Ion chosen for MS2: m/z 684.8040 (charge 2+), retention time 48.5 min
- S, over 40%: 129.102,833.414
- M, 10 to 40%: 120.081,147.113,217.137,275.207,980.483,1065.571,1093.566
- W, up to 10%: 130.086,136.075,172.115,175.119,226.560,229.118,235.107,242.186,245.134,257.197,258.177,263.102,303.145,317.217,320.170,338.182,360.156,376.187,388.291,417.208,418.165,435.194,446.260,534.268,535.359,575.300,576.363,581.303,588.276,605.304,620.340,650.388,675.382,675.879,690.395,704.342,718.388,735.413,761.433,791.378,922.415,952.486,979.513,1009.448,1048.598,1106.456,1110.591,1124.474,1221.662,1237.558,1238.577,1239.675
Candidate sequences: {"MLDSMSEEEGLK": 0.99}
Monoisotopic mass: 1367.5949 Da; Bond coverage: 10 of 11; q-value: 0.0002
Annotated peaks: 147.11 is y1 | 317.22 is y3 | 446.26 is y4 | 575.30 is y5 | 704.34 is y6 | 791.38 is y7 | 922.42 is y8 | 1009.45 is y9 | 1124.47 is y10 | 1237.56 is y11 | 245.13 is b2 | 360.16 is b3 | 129.10 is y1-H2O | 130.09 is y1-NH3 | 242.19 is y2-H2O | 1106.46 is y10-H2O | 217.14 is a2

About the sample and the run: The sample comes from Fervidobacterium pennivorans DSM 9078. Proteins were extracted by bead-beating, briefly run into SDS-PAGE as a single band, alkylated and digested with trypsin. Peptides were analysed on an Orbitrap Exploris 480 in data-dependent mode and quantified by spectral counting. Sample conditions: strain: DSM 9078; genome: CP003260. The proteins underwent trypsin digestion. Run on Orbitrap Exploris 480.